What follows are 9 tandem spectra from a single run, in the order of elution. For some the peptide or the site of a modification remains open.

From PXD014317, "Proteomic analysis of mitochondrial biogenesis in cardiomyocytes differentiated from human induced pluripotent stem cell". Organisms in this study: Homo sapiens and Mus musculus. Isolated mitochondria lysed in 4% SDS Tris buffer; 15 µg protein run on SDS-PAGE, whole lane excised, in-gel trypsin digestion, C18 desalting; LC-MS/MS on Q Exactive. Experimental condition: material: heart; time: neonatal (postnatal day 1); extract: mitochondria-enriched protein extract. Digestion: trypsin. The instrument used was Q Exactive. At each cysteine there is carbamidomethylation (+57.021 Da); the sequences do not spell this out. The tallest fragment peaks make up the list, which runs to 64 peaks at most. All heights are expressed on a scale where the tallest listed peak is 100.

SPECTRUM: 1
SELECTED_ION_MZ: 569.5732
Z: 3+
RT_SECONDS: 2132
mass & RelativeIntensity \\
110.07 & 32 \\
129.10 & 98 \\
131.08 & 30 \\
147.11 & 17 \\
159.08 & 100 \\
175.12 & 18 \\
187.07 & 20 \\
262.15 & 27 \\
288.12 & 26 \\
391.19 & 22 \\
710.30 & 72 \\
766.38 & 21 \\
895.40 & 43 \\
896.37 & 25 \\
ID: TGEADLSHTSSDDESR
Estimated confidence: very likely
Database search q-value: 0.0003
Fragment annotation:
m/z 175.12: y1+
m/z 262.15: y2+
m/z 391.19: y3+
m/z 710.30: y13++
m/z 159.08: b2+
m/z 288.12: b3+
m/z 131.08: a2+
m/z 187.07: internal GE
m/z 110.07: immonium H

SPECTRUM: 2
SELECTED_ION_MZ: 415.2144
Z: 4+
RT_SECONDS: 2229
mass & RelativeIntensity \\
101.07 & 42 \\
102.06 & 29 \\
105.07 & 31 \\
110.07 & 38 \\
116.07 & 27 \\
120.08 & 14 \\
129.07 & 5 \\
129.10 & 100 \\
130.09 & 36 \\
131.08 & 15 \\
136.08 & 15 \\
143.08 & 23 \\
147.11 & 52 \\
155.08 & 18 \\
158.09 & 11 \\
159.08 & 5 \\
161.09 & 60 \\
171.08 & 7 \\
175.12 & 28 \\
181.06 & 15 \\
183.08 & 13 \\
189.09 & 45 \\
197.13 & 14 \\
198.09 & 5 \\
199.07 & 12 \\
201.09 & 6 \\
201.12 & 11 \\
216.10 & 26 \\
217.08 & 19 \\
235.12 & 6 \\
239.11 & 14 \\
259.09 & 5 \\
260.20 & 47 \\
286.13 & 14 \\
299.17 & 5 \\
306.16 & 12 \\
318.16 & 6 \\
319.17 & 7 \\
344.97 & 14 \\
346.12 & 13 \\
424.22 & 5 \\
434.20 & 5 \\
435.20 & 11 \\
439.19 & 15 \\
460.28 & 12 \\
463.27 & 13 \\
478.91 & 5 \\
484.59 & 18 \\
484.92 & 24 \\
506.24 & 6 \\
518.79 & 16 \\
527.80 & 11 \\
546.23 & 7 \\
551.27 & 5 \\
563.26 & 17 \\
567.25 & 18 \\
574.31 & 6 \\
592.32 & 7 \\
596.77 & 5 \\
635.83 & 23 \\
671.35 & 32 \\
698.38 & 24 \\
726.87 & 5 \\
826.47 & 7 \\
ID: TSQASEEVKTHAEIK
Estimated confidence: near certain
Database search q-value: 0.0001
Fragment annotation:
m/z 147.11: y1+
m/z 260.20: y2+
m/z 460.28: y4+
m/z 299.17: y5++
m/z 698.38: y6+
m/z 826.47: y7+
m/z 463.27: y8++
m/z 527.80: y9++
m/z 592.32: y10++
m/z 635.83: y11++
m/z 424.22: y11+++
m/z 671.35: y12++
m/z 189.09: b2+
m/z 129.10: y1-H2O+
m/z 130.09: y1-NH3+
m/z 518.79: y9-H2O++
m/z 726.87: y13-NH3++
m/z 171.08: b2-H2O+
m/z 161.09: a2+
m/z 346.12: internal SEE
m/z 439.19: internal THAE
m/z 101.07: immonium Q
m/z 102.06: immonium E
m/z 110.07: immonium H

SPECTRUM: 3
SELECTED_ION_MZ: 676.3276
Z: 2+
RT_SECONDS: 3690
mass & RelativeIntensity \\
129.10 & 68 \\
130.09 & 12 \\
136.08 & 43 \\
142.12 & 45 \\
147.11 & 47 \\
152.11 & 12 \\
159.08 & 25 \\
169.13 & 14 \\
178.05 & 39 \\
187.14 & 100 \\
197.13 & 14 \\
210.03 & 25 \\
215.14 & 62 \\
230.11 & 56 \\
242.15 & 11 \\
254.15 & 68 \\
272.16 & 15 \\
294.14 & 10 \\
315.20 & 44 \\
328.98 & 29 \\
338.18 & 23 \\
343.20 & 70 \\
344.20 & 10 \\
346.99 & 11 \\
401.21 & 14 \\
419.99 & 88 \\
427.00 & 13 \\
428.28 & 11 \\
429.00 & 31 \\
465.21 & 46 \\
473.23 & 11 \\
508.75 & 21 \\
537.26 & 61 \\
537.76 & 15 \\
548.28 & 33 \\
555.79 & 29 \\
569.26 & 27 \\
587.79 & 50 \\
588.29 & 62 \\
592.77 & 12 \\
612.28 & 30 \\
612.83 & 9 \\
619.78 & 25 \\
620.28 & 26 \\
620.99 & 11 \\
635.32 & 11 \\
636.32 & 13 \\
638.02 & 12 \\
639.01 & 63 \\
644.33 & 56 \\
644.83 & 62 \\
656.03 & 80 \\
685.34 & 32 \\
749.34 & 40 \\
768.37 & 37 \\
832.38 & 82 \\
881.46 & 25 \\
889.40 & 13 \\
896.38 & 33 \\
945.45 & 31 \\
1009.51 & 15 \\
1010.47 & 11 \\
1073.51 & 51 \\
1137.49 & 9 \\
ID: LTGAIM(ox)HFGNM(ox)K
Estimated confidence: very likely
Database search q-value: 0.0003
Fragment annotation:
m/z 147.11: y1+
m/z 294.14: y2+
m/z 465.21: y4+
m/z 612.28: y5+
m/z 749.34: y6+
m/z 896.38: y7+
m/z 569.26: y10++
m/z 619.78: y11++
m/z 215.14: b2+
m/z 272.16: b3+
m/z 343.20: b4+
m/z 129.10: y1-H2O+
m/z 130.09: y1-NH3+
m/z 344.20: y3-CH4SO+
m/z 401.21: y4-CH4SO+
m/z 548.28: y5-CH4SO+
m/z 832.38: y7-CH4SO+
m/z 1073.51: y10-CH4SO+
m/z 537.26: y10-CH4SO++
m/z 587.79: y11-CH4SO++
m/z 197.13: b2-H2O+
m/z 254.15: b3-H2O+
m/z 187.14: a2+
m/z 315.20: a4+
m/z 644.33: precursor-CH4SO++
m/z 230.11: internal TGA
m/z 242.15: internal GAI
m/z 588.29: y11-CH4SO++ M+1
m/z 620.28: y11++ M+1
m/z 644.83: precursor-CH4SO++ M+1

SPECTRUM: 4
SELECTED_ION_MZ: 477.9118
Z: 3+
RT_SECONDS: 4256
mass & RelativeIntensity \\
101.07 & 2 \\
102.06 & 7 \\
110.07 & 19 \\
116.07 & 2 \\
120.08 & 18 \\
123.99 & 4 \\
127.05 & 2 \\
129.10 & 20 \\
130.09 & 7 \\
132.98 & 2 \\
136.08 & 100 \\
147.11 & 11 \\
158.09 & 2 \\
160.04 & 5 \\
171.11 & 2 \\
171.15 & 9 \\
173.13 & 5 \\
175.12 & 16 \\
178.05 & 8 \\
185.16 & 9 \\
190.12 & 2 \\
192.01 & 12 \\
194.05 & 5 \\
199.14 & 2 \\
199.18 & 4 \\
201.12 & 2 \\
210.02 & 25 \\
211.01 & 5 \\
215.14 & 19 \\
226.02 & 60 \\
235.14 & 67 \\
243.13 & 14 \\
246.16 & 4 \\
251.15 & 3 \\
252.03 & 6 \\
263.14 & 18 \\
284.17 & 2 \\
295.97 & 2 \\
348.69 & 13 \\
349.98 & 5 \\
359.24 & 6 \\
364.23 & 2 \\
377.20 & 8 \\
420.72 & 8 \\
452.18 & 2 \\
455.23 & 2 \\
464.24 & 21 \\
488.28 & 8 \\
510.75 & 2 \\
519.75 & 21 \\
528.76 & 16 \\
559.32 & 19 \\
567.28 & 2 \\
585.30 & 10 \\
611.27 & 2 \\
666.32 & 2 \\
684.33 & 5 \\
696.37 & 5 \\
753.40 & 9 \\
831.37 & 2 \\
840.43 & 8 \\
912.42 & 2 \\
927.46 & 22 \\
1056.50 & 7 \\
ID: YVIESSGHAELAR
Estimated confidence: near certain
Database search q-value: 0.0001
Fragment annotation:
m/z 175.12: y1+
m/z 246.16: y2+
m/z 359.24: y3+
m/z 488.28: y4+
m/z 559.32: y5+
m/z 696.37: y6+
m/z 348.69: y6++
m/z 753.40: y7+
m/z 377.20: y7++
m/z 840.43: y8+
m/z 420.72: y8++
m/z 927.46: y9+
m/z 464.24: y9++
m/z 1056.50: y10+
m/z 528.76: y10++
m/z 585.30: y11++
m/z 263.14: b2+
m/z 158.09: y1-NH3+
m/z 455.23: y9-H2O++
m/z 519.75: y10-H2O++
m/z 235.14: a2+
m/z 215.14: internal IE-CO
m/z 243.13: internal IE
m/z 102.06: immonium E
m/z 110.07: immonium H
m/z 136.08: immonium Y

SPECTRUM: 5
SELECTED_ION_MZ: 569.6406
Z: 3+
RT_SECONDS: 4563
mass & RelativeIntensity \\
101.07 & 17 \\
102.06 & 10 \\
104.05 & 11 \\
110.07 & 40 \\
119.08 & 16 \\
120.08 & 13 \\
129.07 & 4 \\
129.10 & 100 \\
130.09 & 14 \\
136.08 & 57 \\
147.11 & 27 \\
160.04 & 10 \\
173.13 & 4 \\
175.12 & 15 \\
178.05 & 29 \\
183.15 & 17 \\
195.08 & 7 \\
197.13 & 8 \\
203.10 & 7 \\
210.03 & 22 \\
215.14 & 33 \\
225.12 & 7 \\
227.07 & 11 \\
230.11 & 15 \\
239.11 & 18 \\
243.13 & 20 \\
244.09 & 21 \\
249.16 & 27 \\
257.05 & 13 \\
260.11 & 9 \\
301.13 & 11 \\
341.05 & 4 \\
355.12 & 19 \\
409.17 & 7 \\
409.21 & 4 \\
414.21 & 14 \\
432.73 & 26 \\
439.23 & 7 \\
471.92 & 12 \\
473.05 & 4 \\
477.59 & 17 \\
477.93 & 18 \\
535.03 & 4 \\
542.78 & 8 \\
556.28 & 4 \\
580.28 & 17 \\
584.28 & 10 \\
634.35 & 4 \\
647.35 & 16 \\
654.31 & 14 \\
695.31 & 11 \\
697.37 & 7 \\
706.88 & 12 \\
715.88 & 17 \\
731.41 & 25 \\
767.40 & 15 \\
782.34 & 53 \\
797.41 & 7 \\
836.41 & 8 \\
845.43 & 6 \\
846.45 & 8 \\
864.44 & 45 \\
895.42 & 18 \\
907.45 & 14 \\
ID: IYHTSIKPLEQSYK
Estimated confidence: near certain
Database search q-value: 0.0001
Fragment annotation:
m/z 147.11: y1+
m/z 654.31: y5+
m/z 767.40: y6+
m/z 864.44: y7+
m/z 432.73: y7++
m/z 647.35: y11++
m/z 715.88: y12++
m/z 477.59: y12+++
m/z 797.41: y13++
m/z 414.21: b3+
m/z 129.10: y1-H2O+
m/z 130.09: y1-NH3+
m/z 706.88: y12-H2O++
m/z 584.28: b5-H2O+
m/z 697.37: b6-H2O+
m/z 249.16: a2+
m/z 439.23: internal HTSI
m/z 101.07: immonium Q
m/z 102.06: immonium E
m/z 110.07: immonium H
m/z 136.08: immonium Y
m/z 477.93: y12+++ M+1

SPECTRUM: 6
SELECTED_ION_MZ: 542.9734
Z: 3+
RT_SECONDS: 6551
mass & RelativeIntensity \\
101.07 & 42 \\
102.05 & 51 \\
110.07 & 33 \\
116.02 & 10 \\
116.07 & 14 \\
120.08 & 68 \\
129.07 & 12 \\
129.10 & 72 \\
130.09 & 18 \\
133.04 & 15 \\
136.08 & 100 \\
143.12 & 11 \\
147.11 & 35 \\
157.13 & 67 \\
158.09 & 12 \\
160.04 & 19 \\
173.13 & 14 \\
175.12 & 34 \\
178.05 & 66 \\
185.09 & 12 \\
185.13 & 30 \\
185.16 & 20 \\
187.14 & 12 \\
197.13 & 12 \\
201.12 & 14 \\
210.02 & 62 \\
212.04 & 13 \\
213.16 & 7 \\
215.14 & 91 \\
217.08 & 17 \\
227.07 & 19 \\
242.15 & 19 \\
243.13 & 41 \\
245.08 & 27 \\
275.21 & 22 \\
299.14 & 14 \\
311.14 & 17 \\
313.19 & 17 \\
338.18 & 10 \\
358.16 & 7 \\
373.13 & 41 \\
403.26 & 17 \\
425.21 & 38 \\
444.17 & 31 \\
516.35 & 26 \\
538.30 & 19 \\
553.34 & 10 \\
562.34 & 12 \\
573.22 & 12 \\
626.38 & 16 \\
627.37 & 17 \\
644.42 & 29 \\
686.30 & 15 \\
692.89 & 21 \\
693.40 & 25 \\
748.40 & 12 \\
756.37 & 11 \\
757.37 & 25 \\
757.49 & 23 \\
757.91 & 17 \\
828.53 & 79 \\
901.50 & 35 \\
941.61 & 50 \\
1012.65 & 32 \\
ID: IEDEQALAIQLQKK
Estimated confidence: toss-up
Also possible: IEDEQALALQLQKK (toss-up)
Fragment annotation for the first candidate:
m/z 147.11: y1+
m/z 275.21: y2+
m/z 403.26: y3+
m/z 516.35: y4+
m/z 757.49: y6+
m/z 828.53: y7+
m/z 941.61: y8+
m/z 1012.65: y9+
m/z 692.89: y12++
m/z 243.13: b2+
m/z 358.16: b3+
m/z 686.30: b6+
m/z 129.10: y1-H2O+
m/z 130.09: y1-NH3+
m/z 627.37: y5-NH3+
m/z 562.34: y10-NH3++
m/z 748.40: y13-H2O++
m/z 215.14: a2+
m/z 313.19: internal QAL
m/z 373.13: internal DEQ
m/z 444.17: internal DEQA
m/z 101.07: immonium Q
m/z 102.05: immonium E
m/z 693.40: y12++ M+1

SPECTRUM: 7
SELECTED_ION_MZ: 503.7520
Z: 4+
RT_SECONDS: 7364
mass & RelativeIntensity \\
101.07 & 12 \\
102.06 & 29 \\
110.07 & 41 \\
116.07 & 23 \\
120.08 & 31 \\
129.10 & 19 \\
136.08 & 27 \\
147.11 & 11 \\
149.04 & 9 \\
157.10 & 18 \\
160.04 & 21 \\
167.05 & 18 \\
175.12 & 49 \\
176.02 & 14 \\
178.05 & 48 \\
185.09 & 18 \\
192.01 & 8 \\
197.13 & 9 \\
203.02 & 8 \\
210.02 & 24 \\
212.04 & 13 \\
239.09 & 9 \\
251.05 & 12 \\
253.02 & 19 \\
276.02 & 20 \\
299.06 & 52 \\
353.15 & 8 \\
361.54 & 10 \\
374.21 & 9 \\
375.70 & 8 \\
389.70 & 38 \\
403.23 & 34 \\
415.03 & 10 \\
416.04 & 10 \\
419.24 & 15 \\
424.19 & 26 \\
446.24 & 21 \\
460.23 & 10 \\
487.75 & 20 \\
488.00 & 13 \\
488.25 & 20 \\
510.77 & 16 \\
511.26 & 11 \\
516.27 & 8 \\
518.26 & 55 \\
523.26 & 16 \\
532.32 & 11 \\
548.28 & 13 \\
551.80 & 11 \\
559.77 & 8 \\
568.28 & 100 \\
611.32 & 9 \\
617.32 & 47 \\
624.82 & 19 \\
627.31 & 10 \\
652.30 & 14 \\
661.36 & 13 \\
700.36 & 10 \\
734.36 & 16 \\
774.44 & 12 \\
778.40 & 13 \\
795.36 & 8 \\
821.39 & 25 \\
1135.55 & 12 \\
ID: HRLQNEIEDLM(ox)VDVER
Estimated confidence: near certain
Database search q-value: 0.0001
Fragment annotation:
m/z 175.12: y1+
m/z 403.23: y3+
m/z 518.26: y4+
m/z 617.32: y5+
m/z 778.40: b6+
m/z 389.70: b6++
m/z 446.24: b7++
m/z 510.77: b8++
m/z 1135.55: b9+
m/z 568.28: b9++
m/z 624.82: b10++
m/z 700.36: y6-CH4SO+
m/z 559.77: b9-NH3++
m/z 487.75: precursor-CH4SO++++
m/z 101.07: immonium Q
m/z 102.06: immonium E
m/z 110.07: immonium H
m/z 488.00: precursor-CH4SO++++ M+1
m/z 488.25: precursor-CH4SO++++ M+2

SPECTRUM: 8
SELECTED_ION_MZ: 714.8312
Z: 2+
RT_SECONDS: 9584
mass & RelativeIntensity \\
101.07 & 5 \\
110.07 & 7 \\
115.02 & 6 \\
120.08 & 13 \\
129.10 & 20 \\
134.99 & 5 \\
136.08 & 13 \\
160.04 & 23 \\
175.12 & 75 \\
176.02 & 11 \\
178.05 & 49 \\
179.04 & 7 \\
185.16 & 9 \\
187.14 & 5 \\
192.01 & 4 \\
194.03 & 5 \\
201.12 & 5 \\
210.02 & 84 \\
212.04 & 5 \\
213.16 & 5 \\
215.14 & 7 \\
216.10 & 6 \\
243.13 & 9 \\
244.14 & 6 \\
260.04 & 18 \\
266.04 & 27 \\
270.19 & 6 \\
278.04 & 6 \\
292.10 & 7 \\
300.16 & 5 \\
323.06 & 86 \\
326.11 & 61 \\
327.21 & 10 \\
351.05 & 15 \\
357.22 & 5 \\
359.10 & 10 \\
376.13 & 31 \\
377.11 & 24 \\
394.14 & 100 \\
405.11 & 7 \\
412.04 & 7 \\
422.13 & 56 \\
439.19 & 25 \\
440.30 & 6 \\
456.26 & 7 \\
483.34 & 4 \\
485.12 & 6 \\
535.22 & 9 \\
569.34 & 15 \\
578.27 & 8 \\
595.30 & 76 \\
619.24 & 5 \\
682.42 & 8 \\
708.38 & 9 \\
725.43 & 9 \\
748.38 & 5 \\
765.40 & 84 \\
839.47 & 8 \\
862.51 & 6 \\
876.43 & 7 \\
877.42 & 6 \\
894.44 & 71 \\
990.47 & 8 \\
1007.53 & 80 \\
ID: TNDFGLAEEFASK
Estimated confidence: toss-up
Fragment annotation:
m/z 894.44: y8+
m/z 216.10: b2+
m/z 535.22: b5+
m/z 129.10: y1-H2O+
m/z 876.43: y8-H2O+
m/z 877.42: y8-NH3+
m/z 120.08: immonium F

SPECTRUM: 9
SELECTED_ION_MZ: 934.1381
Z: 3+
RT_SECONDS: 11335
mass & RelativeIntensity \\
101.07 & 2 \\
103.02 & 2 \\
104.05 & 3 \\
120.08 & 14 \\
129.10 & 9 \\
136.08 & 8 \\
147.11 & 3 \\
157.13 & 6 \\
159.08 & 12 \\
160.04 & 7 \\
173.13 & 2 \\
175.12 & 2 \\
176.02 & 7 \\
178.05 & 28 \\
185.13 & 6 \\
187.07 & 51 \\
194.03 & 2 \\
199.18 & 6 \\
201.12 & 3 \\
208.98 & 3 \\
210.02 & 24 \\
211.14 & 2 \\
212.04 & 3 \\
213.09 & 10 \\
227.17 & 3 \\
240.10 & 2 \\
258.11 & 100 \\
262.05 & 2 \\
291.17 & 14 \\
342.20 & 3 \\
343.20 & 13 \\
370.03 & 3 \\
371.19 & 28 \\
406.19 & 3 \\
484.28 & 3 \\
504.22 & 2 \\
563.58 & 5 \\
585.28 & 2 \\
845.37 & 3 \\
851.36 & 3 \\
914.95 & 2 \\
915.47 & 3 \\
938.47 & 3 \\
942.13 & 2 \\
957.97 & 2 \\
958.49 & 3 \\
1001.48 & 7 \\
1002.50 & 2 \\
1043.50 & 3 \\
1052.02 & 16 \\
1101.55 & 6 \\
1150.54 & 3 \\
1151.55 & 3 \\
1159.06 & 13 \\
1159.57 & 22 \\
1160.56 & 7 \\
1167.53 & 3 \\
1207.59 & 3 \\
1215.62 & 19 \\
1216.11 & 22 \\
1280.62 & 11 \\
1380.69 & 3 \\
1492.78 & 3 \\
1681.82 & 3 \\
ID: DAAIIDVTSSFTSLVLDNVNRYDSGK
Estimated confidence: near certain
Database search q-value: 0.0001
Fragment annotation:
m/z 147.11: y1+
m/z 291.17: y3+
m/z 406.19: y4+
m/z 938.47: y8+
m/z 1167.53: y10+
m/z 1280.62: y11+
m/z 1492.78: y13+
m/z 957.97: y17++
m/z 1001.48: y18++
m/z 1052.02: y19++
m/z 1101.55: y20++
m/z 1159.06: y21++
m/z 1215.62: y22++
m/z 187.07: b2+
m/z 258.11: b3+
m/z 371.19: b4+
m/z 484.28: b5+
m/z 129.10: y1-H2O+
m/z 1043.50: y19-NH3++
m/z 1150.54: y21-NH3++
m/z 240.10: b3-H2O+
m/z 159.08: a2+
m/z 343.20: a4+
m/z 157.13: internal AI-CO
m/z 173.13: internal VT-CO
m/z 185.13: internal AI
m/z 199.18: internal II-CO
m/z 201.12: internal VT
m/z 227.17: internal II
m/z 342.20: internal IID
m/z 120.08: immonium F
m/z 136.08: immonium Y
m/z 1159.57: y21++ M+1